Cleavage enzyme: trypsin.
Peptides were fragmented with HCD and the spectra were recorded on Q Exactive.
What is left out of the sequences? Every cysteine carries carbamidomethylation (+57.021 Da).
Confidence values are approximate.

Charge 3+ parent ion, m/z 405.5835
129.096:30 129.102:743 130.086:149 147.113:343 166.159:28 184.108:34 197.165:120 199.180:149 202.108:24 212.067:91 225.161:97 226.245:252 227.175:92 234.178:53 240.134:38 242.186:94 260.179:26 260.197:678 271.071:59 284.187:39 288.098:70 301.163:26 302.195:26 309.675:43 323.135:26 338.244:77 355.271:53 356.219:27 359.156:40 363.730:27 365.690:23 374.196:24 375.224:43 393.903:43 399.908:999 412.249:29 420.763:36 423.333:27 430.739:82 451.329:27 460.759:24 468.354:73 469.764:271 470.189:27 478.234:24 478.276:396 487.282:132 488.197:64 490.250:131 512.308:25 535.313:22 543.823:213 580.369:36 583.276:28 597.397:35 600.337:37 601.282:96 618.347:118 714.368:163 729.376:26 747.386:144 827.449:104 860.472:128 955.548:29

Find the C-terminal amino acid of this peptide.
K, that is, lysine.

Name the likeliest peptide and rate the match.
1) KLLIEKDDLK [0.99]

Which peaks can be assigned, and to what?
parent-NH3³⁺ 399.908, y1-H2O 129.102, y2 260.197, b8²⁺ 478.276, y1 147.113, b8-NH3²⁺ 469.764, y9²⁺ 543.823, LL-CO internal 199.180, y1-NH3 130.086, y6 747.386, y8²⁺ 487.282, y4 490.250, y7 860.472, y5 618.347, b2-NH3 225.161, b2 242.186, LL internal 227.175, y7²⁺ 430.739, b3-NH3 338.244, b4 468.354, EKDD internal 488.197, b3 355.271, y5²⁺ 309.675, y3 375.224, KDD internal 359.156, y5-H2O 600.337, b7²⁺ 420.763, b5-NH3 580.369, b5 597.397, b7-NH3²⁺ 412.249, b8 955.548, LIE internal 356.219, b4-NH3 451.329, y5-NH3²⁺ 301.163, y6-H2O 729.376, y6²⁺ 374.196, y9-NH3²⁺ 535.313

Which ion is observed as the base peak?
m/z 399.908 is parent-NH3³⁺: the whole peptide after loss of ammonia.

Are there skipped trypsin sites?
Missed sites: 2, after K1 and K6.

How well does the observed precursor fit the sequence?
That is an error of +0.4 ppm, since the calculated m/z is 405.5833.

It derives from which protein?
Beta carbonic anhydrase 2, chloroplastic (BCA2, P42737), residues 87 to 96; number of other genes with the same peptide: 4.